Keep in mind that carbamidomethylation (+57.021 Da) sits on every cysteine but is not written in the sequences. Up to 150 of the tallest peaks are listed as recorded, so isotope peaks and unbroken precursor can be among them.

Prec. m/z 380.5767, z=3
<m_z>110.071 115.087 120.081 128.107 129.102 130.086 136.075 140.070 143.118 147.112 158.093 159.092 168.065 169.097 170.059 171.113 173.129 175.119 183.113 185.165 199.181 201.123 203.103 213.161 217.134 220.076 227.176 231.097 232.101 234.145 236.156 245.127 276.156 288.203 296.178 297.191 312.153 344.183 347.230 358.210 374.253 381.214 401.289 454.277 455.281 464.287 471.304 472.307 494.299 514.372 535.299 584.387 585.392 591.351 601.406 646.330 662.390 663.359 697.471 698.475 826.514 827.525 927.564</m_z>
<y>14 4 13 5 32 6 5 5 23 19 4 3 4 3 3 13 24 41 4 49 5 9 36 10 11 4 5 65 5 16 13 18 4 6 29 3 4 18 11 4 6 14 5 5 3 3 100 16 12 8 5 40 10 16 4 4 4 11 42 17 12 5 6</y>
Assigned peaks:
y1-NH3: 158.093
int PA: 169.097
int VT-CO: 173.129
y1: 175.119
int VT-H2O: 183.113
a2: 185.165
int IL-CO: 199.181
int VT: 201.123
int TE-CO: 203.103
b2: 213.161
int IL: 227.176
int TE: 231.097
int TE isotope: 232.101
y4++: 236.156
int PAK: 297.191
int TEI: 344.183
y3: 374.253
y4-NH3: 454.277
y4-NH3 isotope: 455.281
y8++: 464.287
y4: 471.304
y4 isotope: 472.307
y5: 584.387
y5 isotope: 585.392
y6: 697.471
y6 isotope: 698.475
y7: 826.514
y8: 927.564
Candidates:
- IVTEILPAKR (confidence 99%)
Calculated monoisotopic mass: 1138.7074 Da | Mass error: +0.8 ppm | Bond coverage: 7 of 9 | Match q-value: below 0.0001 | Observed mass: 1138.708 Da | Order not shown by the fragments: I1-V2, A8-K9

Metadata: Species sampled: Solanum lycopersicum. Experimental condition: strain: Micro-Tom; material: stamens from 10 mm floral buds. Protease for the digest: trypsin. Source instrument: Q Exactive.